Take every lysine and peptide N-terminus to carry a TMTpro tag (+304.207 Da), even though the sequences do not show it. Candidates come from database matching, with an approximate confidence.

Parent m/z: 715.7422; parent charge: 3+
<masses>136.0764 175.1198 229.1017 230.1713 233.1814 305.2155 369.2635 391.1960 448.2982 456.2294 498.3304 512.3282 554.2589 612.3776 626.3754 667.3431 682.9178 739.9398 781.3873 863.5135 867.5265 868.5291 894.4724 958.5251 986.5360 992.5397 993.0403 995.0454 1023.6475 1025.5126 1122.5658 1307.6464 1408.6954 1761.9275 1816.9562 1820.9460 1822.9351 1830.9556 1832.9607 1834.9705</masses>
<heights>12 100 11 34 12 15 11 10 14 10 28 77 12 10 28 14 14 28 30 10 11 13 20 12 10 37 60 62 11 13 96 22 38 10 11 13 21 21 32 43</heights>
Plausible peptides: {"KTGQPMINLYTDR": "99%"}
Monoisotopic mass: 2144.1909 Da
Error: +6.5 ppm
Observed mass: 2144.205 Da
Order not shown by the fragments: T11-D12
Ion assignments: 136.0764 (imm(Y)); 175.1198 (y1); 229.1017 (PM internal); 305.2155 (whole tag); 369.2635 (b1++); 391.1960 (y3); 448.2982 (b3++); 456.2294 (PMIN internal); 512.3282 (b4++); 554.2589 (y4); 626.3754 (b6++); 667.3431 (y5); 682.9178 (b7++); 739.9398 (b8++); 781.3873 (y6); 894.4724 (y7); 1023.6475 (b4); 1025.5126 (y8); 1122.5658 (y9); 1307.6464 (y11); 1408.6954 (y12)

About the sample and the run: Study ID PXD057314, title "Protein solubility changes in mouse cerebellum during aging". organism=Mus musculus. Experimental condition: run type: fraction series; material: cerebellum; fraction: 20. The peptides come from proteins digested with trypsin. MS instrument: Orbitrap Exploris 480 | fragmentation: HCD.